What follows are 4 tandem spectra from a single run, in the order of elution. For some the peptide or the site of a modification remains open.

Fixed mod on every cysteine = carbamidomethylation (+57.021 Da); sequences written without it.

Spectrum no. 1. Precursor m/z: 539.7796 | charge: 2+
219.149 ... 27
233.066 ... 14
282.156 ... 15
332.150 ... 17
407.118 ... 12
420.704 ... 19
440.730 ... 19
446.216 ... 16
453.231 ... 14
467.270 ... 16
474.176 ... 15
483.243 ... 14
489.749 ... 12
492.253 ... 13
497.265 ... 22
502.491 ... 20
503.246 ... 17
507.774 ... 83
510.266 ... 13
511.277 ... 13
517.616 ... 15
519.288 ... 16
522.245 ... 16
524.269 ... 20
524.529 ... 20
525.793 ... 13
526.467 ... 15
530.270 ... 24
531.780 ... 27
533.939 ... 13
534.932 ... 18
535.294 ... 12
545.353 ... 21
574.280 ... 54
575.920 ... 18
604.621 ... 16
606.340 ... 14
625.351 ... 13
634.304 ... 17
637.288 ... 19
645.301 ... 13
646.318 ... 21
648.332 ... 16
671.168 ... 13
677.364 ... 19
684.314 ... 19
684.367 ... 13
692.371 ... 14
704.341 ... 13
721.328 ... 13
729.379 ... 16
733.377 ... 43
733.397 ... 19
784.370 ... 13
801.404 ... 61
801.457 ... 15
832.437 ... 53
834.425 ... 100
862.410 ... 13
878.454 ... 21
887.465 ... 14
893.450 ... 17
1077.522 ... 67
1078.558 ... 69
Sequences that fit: unassigned

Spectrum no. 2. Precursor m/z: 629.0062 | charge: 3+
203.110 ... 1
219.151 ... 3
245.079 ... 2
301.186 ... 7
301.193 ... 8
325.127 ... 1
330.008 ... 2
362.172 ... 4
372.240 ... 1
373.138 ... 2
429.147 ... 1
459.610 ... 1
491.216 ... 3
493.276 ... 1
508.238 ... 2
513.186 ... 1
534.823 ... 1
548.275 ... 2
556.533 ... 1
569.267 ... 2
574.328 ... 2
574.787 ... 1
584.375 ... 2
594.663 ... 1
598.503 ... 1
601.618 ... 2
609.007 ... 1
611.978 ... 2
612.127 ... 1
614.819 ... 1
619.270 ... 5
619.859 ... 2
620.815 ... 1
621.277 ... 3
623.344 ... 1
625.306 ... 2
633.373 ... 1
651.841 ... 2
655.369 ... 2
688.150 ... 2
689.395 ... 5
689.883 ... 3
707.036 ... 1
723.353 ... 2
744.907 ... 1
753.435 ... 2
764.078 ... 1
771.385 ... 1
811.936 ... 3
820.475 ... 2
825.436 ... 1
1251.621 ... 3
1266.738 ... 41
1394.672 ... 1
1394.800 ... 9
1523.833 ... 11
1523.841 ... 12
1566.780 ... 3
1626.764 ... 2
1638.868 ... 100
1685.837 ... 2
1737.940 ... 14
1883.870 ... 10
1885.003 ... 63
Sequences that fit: none found

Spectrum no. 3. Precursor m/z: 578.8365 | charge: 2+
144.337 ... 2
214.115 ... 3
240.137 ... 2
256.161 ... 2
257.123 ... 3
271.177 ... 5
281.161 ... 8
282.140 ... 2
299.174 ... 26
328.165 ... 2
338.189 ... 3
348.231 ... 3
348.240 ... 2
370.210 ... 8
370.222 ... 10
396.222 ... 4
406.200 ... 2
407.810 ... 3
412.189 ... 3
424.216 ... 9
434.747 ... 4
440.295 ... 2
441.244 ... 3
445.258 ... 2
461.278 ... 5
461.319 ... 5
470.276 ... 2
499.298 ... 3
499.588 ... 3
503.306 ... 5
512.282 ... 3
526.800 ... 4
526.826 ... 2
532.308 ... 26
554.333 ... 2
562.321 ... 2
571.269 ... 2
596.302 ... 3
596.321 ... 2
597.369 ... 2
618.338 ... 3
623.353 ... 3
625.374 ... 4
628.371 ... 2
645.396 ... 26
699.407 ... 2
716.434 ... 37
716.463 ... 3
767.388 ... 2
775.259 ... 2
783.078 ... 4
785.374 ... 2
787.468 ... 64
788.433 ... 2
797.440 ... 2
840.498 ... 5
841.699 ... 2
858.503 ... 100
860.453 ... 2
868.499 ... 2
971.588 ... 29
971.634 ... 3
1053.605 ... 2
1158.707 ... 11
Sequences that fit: no confident match

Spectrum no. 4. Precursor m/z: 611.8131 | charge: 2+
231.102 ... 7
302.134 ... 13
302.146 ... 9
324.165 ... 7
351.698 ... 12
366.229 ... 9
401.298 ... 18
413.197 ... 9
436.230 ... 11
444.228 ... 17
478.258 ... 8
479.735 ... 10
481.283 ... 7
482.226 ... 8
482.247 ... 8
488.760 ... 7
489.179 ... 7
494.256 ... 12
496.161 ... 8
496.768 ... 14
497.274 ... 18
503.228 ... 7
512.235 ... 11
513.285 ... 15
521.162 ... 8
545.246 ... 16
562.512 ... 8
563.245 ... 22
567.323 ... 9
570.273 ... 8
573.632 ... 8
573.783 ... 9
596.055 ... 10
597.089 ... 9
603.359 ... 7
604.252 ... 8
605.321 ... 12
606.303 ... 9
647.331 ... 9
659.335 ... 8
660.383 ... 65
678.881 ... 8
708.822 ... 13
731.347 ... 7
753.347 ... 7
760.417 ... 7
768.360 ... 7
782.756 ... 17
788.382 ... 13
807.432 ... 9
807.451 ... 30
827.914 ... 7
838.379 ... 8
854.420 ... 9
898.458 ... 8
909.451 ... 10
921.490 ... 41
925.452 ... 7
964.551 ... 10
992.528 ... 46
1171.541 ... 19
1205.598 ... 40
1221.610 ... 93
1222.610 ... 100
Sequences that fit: unidentified

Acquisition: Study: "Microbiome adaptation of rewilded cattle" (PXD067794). The sample was sourced from Bos taurus. Experimental condition: material: feces; setting: rewilded free-ranging herd, forest and coastal foraging; extract: microbial cell protein, in-gel tryptic digest. Digestion: trypsin. The instrument in this experiment was timsTOF Pro.